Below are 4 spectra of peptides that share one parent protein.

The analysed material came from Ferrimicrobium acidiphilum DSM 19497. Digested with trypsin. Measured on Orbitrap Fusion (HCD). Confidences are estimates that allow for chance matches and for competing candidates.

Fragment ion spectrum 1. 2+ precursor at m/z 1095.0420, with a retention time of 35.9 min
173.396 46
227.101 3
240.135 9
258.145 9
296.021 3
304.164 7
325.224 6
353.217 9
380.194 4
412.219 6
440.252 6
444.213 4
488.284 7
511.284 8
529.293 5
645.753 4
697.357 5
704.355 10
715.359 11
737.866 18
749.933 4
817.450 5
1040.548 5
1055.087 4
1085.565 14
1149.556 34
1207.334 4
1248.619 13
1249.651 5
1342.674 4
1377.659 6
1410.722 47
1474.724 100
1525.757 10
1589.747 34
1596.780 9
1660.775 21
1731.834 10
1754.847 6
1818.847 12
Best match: VASISAADPEVGQM(ox)ISEAIER
Assignment confidence: near certain, 99%
Explained peaks:
- internal-PE, 227.101
- b3-H2O, 240.135
- b3, 258.145
- y2, 304.164
- b4-H2O, 353.217
- b5-H2O, 440.252
- y4, 488.284
- b6-H2O, 511.284
- b6, 529.293
- b8-H2O, 697.357
- y6, 704.355
- b8, 715.359
- y13²⁺, 737.866
- y7, 817.450
- y10-CH4SO, 1085.565
- y10, 1149.556
- y11, 1248.619
- y12, 1377.659
- y13-CH4SO, 1410.722
- y13, 1474.724
- y14-CH4SO, 1525.757
- y14, 1589.747
- y15-CH4SO, 1596.780
- y15, 1660.775
- y16, 1731.834
- b18-H2O, 1754.847
- y17, 1818.847

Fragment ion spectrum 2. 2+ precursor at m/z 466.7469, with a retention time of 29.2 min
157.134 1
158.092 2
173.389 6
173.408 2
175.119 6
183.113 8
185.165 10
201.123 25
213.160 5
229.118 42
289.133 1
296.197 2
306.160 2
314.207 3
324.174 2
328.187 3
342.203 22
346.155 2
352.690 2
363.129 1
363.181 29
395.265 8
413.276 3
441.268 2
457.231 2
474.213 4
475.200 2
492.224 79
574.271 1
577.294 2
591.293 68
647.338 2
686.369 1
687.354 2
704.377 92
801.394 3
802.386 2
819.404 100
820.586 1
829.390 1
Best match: IDLVEGMR
Assignment confidence: near certain, 99%
Explained peaks:
- y1-NH3, 158.092
- y1, 175.119
- internal-LV-CO, 185.165
- a2, 201.123
- internal-LV, 213.160
- b2, 229.118
- y2-NH3, 289.133
- y2, 306.160
- a3, 314.207
- internal-DLV, 328.187
- b3, 342.203
- y3-NH3, 346.155
- y6²⁺, 352.690
- y3, 363.181
- a4, 413.276
- b4, 441.268
- internal-DLVE, 457.231
- y4-H2O, 474.213
- y4-NH3, 475.200
- y4, 492.224
- y5-NH3, 574.271
- y5, 591.293
- y6-H2O, 686.369
- y6-NH3, 687.354
- y6, 704.377
- y7-H2O, 801.394
- y7, 819.404

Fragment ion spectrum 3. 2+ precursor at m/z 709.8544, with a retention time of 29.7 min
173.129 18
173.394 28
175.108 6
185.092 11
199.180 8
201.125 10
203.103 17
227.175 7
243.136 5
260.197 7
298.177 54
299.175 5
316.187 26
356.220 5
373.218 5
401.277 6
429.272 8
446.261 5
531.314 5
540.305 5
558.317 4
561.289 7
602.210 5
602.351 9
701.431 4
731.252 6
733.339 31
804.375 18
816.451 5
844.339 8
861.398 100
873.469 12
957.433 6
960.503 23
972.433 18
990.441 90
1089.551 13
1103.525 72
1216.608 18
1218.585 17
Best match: TTIIEGAGDDADIK
Assignment confidence: near certain, 99%
Explained peaks:
- a2, 175.108
- b2-H2O, 185.092
- internal-II-CO, 199.180
- b2, 203.103
- internal-II, 227.175
- internal-IE, 243.136
- y2, 260.197
- b3-H2O, 298.177
- b3, 316.187
- internal-IIE, 356.220
- a4, 401.277
- b4, 429.272
- y4, 446.261
- b5-H2O, 540.305
- b5, 558.317
- y5, 561.289
- y7, 733.339
- y8, 804.375
- y9, 861.398
- y10-H2O, 972.433
- y10, 990.441
- y11, 1103.525
- y12, 1216.608

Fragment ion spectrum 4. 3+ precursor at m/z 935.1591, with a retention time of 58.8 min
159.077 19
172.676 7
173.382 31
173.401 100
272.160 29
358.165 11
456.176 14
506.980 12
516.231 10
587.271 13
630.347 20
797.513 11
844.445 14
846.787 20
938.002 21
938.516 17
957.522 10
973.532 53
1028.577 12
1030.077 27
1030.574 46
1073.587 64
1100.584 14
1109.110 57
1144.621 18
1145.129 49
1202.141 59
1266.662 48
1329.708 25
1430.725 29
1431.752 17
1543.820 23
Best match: SALQ(deam)N(deam)AASIAALFLTTEAAIVDKPEEK
Assignment confidence: near certain, 99%
Explained peaks:
- b2, 159.077
- b3, 272.160
- internal-LQ(deam)N(deam), 358.165
- b5, 516.231
- b6, 587.271
- y5, 630.347
- y7, 844.445
- y17²⁺, 938.002
- y8, 957.522
- y18²⁺, 973.532
- y9, 1028.577
- y19²⁺, 1030.077
- y19²⁺ 13C, 1030.574
- y20²⁺, 1073.587
- y21-NH3²⁺, 1100.584
- y21²⁺, 1109.110
- y22²⁺, 1144.621
- y22²⁺ 13C, 1145.129
- y23²⁺, 1202.141
- y24²⁺, 1266.662
- y12, 1329.708
- y13, 1430.725
- y14, 1543.820

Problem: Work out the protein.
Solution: Chaperonin GroEL (groL2, A0A0D8FWT3).

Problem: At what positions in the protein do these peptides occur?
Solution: VASISAADPEVGQMISEAIER (146-166), IDLVEGMR (185-192), TTIIEGAGDDADIK (328-341), SALQNAASIAALFLTTEAAIVDKPEEK (503-529).

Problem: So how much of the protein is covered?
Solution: Of 541 residues, they cover 70 (13%).